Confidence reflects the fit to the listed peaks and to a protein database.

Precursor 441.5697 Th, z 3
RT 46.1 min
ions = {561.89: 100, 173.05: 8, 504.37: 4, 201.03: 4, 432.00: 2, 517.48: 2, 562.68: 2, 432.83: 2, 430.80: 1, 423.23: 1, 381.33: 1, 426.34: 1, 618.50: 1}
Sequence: SIDFVSEKLER
Estimated probability: 99%
Lower-ranked matches: none
Mods: none; Chemical formula: C58H95N15O20; Theoretical neutral mass: 1321.6878 Da; Matched intensity: 89%; Backbone bonds with an ion: 2 of 10; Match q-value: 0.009; Stretches of unproven order: S1-I2, F4-R11
Fragment ions: a2+ 173.05, b2+ 201.03, y8++ 504.37, y9++ 561.89

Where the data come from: The protease used was trypsin. The spectra come from LTQ Orbitrap Velos, and fragmentation was by CID. MS2 resolution: low (0.5 m/z tolerance).